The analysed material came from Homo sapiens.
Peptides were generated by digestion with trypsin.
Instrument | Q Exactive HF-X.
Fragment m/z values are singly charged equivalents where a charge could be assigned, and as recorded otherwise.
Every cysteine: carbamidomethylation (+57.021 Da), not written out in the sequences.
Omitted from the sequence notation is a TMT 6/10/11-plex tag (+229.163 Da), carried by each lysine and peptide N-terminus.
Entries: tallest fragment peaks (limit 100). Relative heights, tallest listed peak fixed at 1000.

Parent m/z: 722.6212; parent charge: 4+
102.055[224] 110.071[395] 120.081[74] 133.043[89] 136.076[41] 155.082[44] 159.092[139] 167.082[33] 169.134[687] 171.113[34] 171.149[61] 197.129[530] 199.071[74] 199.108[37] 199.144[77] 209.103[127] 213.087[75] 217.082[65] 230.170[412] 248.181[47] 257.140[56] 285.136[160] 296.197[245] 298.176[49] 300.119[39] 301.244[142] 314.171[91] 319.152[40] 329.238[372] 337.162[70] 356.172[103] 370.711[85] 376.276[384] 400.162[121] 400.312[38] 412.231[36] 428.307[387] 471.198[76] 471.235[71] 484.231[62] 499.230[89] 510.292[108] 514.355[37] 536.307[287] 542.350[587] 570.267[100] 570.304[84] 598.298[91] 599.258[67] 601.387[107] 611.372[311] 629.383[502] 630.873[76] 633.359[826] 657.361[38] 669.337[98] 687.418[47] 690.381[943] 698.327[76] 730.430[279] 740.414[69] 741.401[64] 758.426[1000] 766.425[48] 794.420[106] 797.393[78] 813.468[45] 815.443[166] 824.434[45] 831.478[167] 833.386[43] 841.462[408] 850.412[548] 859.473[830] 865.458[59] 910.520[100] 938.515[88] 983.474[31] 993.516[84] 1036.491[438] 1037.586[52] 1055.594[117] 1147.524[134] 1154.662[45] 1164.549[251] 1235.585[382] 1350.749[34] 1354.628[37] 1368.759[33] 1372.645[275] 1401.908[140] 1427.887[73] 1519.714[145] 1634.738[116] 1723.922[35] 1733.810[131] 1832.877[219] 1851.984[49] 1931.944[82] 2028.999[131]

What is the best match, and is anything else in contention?
1. VVNSETPVVVDFHAQWCGPCK [99%]

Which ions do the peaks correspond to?
102.055 = Imm-E, 110.071 = Imm-H, 120.081 = Imm-F, 133.043 = Imm-C(cam), 155.082 = int(GP), 159.092 = Imm-W, 169.134 = int(PV-CO), 171.113 = int(TP-CO), 171.149 = int(VV-CO), 197.129 = int(PV), 199.071 = int(SE-H2O), 199.108 = int(TP), 199.144 = int(VV), 209.103 = int(HA), 217.082 = int(SE), 230.170 = intact tag, 257.140 = int(FH-CO), 285.136 = int(FH), 296.197 = int(PVV), 298.176 = int(TPV), 301.244 = a1, 314.171 = int(VVD), 329.238 = b1, 337.162 = int(HAQ), 356.172 = int(FHA), 376.276 = y1, 400.162 = int(DFH), 400.312 = a2, 428.307 = b2, 471.198 = int(DFHA), 484.231 = int(FHAQ), 499.230 = int(VDFH), 510.292 = int(PVVVD), 514.355 = a3, 536.307 = y2, 542.350 = b3, 601.387 = a4, 611.372 = b4-H2O, 629.383 = b4, 633.359 = y3, 657.361 = int(PVVVDF), 690.381 = y4, 730.430 = a5, 740.414 = b5-H2O, 741.401 = b5-NH3, 758.426 = b5, 831.478 = a6, 833.386 = y5-NH3, 841.462 = b6-H2O, 850.412 = y5, 859.473 = b6, 938.515 = b7-H2O, 1036.491 = y6, 1037.586 = b8-H2O, 1055.594 = b8, 1147.524 = y7-NH3, 1154.662 = b9, 1164.549 = y7, 1235.585 = y8, 1350.749 = b11-H2O, 1368.759 = b11, 1372.645 = y9, 1519.714 = y10, 1634.738 = y11, 1723.922 = b14, 1733.810 = y12, 1832.877 = y13, 1851.984 = b15, 1931.944 = y14, 2028.999 = y15

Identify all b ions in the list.
b1, b2, b3, b4, b5, b6, b8, b9, b11, b14 and b15.

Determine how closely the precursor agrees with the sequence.
Since the calculated m/z is 722.6213, the error works out to -0.2 ppm.

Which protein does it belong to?
Thioredoxin, mitochondrial (TXN2, Q99757), residues 74 to 94.